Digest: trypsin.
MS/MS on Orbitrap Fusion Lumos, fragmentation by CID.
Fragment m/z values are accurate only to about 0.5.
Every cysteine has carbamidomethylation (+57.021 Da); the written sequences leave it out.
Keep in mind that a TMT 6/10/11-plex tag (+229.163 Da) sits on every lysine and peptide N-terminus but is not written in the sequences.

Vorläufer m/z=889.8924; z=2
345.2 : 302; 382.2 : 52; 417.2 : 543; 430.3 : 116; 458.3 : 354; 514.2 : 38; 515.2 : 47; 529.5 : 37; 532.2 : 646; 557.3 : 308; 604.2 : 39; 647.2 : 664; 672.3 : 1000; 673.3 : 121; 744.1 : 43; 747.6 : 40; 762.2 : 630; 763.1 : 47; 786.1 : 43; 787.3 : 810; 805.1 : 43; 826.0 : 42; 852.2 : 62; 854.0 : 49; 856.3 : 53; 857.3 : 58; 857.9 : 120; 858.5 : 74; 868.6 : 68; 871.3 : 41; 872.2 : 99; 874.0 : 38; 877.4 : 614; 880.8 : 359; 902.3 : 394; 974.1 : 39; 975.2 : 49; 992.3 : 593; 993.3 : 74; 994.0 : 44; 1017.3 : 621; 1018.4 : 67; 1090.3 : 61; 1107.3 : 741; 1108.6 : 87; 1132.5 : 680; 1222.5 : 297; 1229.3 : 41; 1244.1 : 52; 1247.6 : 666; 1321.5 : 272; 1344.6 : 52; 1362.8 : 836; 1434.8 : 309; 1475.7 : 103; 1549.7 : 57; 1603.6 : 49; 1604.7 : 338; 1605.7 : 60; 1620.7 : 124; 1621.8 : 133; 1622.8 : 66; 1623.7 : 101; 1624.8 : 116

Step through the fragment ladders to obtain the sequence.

Converting the precursor at m/z 889.8924 (2+) to neutral mass gives 1777.770 Da.

y series, read from the C-terminus, starting from water plus a proton (19.018):
y(n) 417.2: +398.2 = a stretch of undetermined residues
y(n) 532.2: +115.0 = D
y(n) 647.2: +115.0 = D
y(n) 762.2: +115.0 = D
y(n) 877.4: +115.2 = D
y(n) 992.3: +114.9 = D
y(n) 1107.3: +115.0 = D
y(n) 1222.5: +115.2 = D
y(n) 1321.5: +99.0 = V
y(n) 1434.8: +113.3 = L/I
Whole peptide (MH+) minus the last y ion: 344.0 = D with the terminal +229.16

With a proton (1.007) as the starting point, the b ladder from the N-terminus reads:
b1 345.2: +344.2 = D with the terminal +229.16
b2 458.3: +113.1 = L/I
b3 557.3: +99.0 = V
b4 672.3: +115.0 = D
b5 787.3: +115.0 = D
b6 902.3: +115.0 = D
b7 1017.3: +115.0 = D
b8 1132.5: +115.2 = D
b9 1247.6: +115.1 = D
b10 1362.8: +115.2 = D
b11 1475.7: +112.9 = L/I
b12 1604.7: +129.0 = E
From the final b ion to the whole peptide (MH+ minus water): 156.1 = R

Matched to DIVDDDDDDDLER, 1777.769 Da calc. These steps cannot tell L from I.

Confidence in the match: 0.99
Annotation: 345.2 b1+, 417.2 y3+, 430.3 a2+, 458.3 b2+, 514.2 y4-H2O+, 515.2 y4-NH3+, 529.5 a3+, 532.2 y4+, 557.3 b3+, 647.2 y5+, 672.3 b4+, 673.3 b4+ M+1, 762.2 y6+, 763.1 y6+ M+1, 787.3 b5+, 877.4 y7+, 880.8 p-H2O++, 902.3 b6+, 975.2 y8-NH3+, 992.3 y8+, 993.3 y8+ M+1, 1017.3 b7+, 1018.4 b7+ M+1, 1090.3 y9-NH3+, 1107.3 y9+, 1132.5 b8+, 1222.5 y10+, 1229.3 b9-H2O+, 1247.6 b9+, 1321.5 y11+, 1344.6 b10-H2O+, 1362.8 b10+, 1434.8 y12+, 1475.7 b11+, 1604.7 b12+, 1605.7 b12+ M+1